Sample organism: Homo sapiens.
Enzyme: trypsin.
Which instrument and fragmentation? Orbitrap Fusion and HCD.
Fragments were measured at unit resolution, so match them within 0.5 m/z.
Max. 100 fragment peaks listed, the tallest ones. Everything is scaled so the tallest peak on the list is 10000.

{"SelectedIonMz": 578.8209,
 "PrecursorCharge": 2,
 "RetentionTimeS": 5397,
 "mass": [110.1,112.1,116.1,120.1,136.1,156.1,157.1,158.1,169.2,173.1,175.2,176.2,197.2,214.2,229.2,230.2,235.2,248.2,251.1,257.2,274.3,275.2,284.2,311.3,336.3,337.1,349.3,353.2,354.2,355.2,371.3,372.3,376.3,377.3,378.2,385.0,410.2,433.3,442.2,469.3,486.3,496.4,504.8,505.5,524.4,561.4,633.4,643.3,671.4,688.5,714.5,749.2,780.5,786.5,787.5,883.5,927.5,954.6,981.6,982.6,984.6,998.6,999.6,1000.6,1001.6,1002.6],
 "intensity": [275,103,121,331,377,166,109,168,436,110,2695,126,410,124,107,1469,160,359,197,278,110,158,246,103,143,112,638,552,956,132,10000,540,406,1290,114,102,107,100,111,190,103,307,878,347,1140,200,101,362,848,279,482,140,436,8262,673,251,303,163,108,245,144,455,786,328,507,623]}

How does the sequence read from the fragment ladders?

Precursor: m/z 578.8209; charge: 2+; neutral mass: 1155.627 Da.

The y-ion series, read from the C-terminus, with a start of 19.018 (water plus a proton):
y1 175.2: +156.2 = R
y3 371.3: +196.1 = possibly P + V (order not shown)
y 780.5: +409.2 = an unread stretch
Subtract the last y ion from the whole peptide (MH+): 376.1 = F with the terminal +229.16

Take a proton (1.007) as the start and read the b series from the N-terminus:
b1 377.3: +376.3 = F with the terminal +229.16
b2 524.4: +147.1 = F
b3 671.4: +147.0 = F
b4 786.5: +115.1 = D
b5 883.5: +97.0 = P
b6 982.6: +99.1 = V
MH+ - H2O - last b ion: 156.0 = R

So the match is [+229.1629]-FFFDPVR, and its mass works out to 1155.628 Da.

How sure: 0.99
Ions assigned: 175.2 (y(1)+), 371.3 (y(3)+), 780.5 (y(6)+), 377.3 (b(1)+), 524.4 (b(2)+), 671.4 (b(3)+), 786.5 (b(4)+), 883.5 (b(5)+), 982.6 (b(6)+), 257.2 (y(2)-NH3+), 353.2 (y(3)-H2O+), 354.2 (y(3)-NH3+), 349.3 (a(1)+), 496.4 (a(2)+), 643.3 (a(3)+), 120.1 (imm F), 355.2 (y(3)-NH3+ isotope), 372.3 (y(3)+ isotope), 378.2 (b(1)+ isotope), 787.5 (b(4)+ isotope)